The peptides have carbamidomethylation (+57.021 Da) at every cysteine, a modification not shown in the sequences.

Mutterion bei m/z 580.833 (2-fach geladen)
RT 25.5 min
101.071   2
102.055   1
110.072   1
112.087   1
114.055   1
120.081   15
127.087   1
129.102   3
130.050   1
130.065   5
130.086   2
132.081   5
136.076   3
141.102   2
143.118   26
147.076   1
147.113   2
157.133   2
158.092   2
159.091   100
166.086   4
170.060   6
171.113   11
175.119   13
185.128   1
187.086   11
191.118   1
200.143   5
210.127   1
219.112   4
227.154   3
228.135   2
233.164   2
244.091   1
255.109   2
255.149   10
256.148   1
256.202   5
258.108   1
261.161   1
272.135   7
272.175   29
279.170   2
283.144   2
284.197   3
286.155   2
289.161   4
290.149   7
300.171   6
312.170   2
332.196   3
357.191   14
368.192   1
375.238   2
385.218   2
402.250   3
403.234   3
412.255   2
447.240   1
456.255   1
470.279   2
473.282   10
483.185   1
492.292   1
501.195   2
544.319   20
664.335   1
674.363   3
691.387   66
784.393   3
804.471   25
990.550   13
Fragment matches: imm(W) at 159.091; y6 at 691.387; int WI-28 at 272.175; a2 at 143.118; y7 at 804.471; y5 at 544.319; imm(F) at 120.081; b3 at 357.191; y1 at 175.119; y8 at 990.550; b2 at 171.113; y4 at 473.282; y2-17 at 272.135; int FAA at 290.149; int WI at 300.171; int FA at 219.112; y2 at 289.161; int IFAA at 403.234; y6-17 at 674.363; int IFA at 332.196; int VW at 286.155; y1-17 at 158.092; int IN at 228.135; y3-17 at 385.218; int IF-28 at 233.164; int AI-28 at 157.133; b4 at 470.279; y4-17 at 456.255; int IF at 261.161; int FA-28 at 191.118; imm(R-17) at 112.087; int AI at 185.128; int WIF at 447.240
Leading candidate: AVWIFAAINR, confident
Modifications: none | Molecular formula: C56H85N15O12 | Theoretical neutral mass: 1159.6502 Da | Matched intensity: 79% | Residues the ladder does not order: A1-V2, A7-I8

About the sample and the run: Sampled organism(s): Mus musculus. The protease here was trypsin. Data were collected with HCD fragmentation on Q Exactive HF.